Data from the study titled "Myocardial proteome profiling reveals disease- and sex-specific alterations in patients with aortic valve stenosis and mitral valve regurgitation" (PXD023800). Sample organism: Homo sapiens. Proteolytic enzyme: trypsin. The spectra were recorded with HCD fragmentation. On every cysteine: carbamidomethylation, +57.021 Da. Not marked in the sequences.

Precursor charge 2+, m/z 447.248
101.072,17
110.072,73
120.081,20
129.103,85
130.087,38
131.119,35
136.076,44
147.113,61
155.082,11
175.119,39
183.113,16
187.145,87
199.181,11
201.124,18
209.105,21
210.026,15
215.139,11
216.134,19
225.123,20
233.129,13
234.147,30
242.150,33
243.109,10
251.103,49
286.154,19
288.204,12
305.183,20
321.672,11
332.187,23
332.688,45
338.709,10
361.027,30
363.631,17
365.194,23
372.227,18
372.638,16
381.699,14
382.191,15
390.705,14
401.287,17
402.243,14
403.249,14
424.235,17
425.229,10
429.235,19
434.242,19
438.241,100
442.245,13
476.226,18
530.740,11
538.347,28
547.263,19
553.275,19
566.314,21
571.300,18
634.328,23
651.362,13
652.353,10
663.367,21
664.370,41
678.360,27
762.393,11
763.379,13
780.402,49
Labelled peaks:
101.072 imm(Q)
175.119 y_1
225.123 b_2-NH3
242.150 b_2
381.699 y_6-H2O(2+)
382.191 y_6-NH3(2+)
390.705 y_6(2+)
438.241 prec-H2O(2+)
634.328 y_5-H2O
762.393 y_6-H2O
763.379 y_6-NH3
780.402 y_6
Rank 1: IQSIW[Trp->Kynurenin]SR
Certainty: 55%
Other contenders: other - 45%
Neutral mass: 892.481 Da